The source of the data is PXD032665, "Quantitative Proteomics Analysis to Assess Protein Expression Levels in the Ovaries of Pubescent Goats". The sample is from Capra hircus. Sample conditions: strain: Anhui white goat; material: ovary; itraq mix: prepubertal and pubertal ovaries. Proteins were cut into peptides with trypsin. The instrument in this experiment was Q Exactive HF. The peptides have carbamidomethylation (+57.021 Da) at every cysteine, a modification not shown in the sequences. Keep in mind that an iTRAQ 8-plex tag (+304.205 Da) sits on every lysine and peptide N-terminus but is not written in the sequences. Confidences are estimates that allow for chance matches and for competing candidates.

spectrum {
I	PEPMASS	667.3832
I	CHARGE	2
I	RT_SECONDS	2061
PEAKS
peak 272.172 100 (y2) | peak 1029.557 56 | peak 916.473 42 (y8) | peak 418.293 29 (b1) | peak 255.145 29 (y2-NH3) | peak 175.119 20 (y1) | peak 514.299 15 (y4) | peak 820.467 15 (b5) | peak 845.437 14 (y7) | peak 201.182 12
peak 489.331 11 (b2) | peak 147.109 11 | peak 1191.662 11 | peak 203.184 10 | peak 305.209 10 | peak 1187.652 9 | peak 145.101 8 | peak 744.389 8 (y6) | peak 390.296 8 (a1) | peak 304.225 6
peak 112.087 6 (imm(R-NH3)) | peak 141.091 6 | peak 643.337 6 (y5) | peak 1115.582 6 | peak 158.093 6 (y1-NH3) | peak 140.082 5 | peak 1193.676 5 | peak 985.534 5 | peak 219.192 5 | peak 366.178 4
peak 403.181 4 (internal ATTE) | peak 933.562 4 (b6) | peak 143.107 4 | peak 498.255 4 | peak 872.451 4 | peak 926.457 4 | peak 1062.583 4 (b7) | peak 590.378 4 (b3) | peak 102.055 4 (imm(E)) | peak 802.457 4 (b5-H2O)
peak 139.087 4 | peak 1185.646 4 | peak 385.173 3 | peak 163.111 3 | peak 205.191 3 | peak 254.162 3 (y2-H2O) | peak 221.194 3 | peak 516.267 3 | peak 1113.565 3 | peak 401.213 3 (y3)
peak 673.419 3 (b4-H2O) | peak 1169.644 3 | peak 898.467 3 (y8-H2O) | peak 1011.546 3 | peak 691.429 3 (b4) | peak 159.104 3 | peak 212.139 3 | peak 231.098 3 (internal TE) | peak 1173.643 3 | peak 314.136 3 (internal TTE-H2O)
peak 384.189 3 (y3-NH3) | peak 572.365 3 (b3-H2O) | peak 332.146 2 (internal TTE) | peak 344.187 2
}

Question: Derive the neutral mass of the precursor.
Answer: With 1.00728 as the proton mass, (m/z − 1.00728) × 2 = 1332.752 Da.

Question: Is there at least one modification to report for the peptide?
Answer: Nope.

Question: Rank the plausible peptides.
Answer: IATTEIEPR 99%

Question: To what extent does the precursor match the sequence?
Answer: A theoretical m/z of 667.3851 puts the error at -2.8 ppm.

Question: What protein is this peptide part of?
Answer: EPM2A interacting protein 1 (EPM2AIP1, A0A452DST6), residues 587 to 595.